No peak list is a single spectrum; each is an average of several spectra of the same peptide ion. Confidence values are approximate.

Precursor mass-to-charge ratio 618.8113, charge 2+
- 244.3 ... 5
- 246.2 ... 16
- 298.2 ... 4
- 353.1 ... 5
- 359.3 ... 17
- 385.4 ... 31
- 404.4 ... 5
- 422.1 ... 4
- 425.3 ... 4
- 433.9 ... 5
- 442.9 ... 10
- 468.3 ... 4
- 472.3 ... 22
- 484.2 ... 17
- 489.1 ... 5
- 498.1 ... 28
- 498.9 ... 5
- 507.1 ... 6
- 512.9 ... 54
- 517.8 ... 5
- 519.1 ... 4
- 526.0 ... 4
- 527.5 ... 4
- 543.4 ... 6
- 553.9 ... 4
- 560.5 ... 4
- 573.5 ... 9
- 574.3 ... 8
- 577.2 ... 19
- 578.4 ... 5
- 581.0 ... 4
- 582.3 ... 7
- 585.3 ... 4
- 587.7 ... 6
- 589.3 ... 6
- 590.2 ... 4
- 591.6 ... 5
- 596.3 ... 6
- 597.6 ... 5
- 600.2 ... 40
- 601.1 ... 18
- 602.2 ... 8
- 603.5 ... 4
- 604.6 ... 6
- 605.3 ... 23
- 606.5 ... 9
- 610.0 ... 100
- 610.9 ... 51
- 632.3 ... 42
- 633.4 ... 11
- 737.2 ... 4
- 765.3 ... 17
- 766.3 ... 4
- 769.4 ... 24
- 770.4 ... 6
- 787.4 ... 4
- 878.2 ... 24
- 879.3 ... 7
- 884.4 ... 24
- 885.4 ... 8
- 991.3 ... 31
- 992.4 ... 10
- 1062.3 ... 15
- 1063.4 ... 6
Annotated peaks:
246.2 → y2 +AR
359.3 → y3 +I
472.3 → y4 +L
632.3 → y5 +C(+57.02)
769.4 → y6 +H
385.4 → y6^2
884.4 → y7 +D
442.9 → y7^2
353.1 → b3 +Q(-17.03)IQ
468.3 → b4 +D
605.3 → b5 +H
765.3 → b6 +C(+57.02)
878.2 → b7 +L
991.3 → b8 +I
1062.3 → b9 +A
577.2 → a5
610.0 → prec-H2O^2
633.4 → y5 13C
766.3 → b6 13C
770.4 → y6 13C
879.3 → b7 13C
885.4 → y7 13C
992.4 → b8 13C
1063.4 → b9 13C
Leading candidate: Q(-17.03)IQDHC(+57.02)LIAR
Match confidence: 0.99
Also possible: -
PTMs: cyclisation to pyroglutamate on Q1 and carbamidomethylation on C6 | Chemical formula: C52H85N17O16S | Monoisotopic mass: 1235.6081 Da | Intensity explained: 55% | Protein: UPF0303 protein P4H10.12 (SPBP4H10.12, Q9P7D6) | Organism: Schizosaccharomyces pombe

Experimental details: This one is from Schizosaccharomyces pombe. Note that fragmentation was by CID. Fragment tolerance: 0.5 m/z.